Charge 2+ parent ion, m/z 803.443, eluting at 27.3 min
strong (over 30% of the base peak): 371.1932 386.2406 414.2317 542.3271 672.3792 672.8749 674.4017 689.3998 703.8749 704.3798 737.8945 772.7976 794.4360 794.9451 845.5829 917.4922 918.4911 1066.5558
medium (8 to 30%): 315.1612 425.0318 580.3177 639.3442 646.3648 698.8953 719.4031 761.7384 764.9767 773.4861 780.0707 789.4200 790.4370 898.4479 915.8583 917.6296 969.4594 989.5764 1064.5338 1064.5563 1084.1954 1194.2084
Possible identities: {"AKDVKFGADARALML": "99%"}
Calculated mass: 1604.8708 Da
Share of listed intensity explained: 61%
Cleavages seen: 10 of 14
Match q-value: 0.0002
Source protein: 60 kDa heat shock protein, mitochondrial (Hspd1, P63038)
Location: 27-41
Measured neutral mass: 1604.871 Da
What each peak is:
315.1612: b3+
386.2406: a4+
414.2317: b4+
542.3271: b5+
580.3177: b11++
646.3648: y12++
672.3792: b13++
672.8749: b13++ isotope
674.4017: y6+
689.3998: b6+
703.8749: y13++
704.3798: y13++ isotope
737.8945: b14++
789.4200: y7+
794.4360: precursor-H2O++
794.9451: precursor-NH3++
917.4922: y9+
1064.5563: y10+

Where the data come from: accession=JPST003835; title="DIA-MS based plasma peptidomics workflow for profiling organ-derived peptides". The sample comes from Mus musculus. Recorded for this sample: material: kidney; extract: endogenous peptide extract. Which protease was used? None; the peptides were measured undigested. The instrument used was timsTOF HT.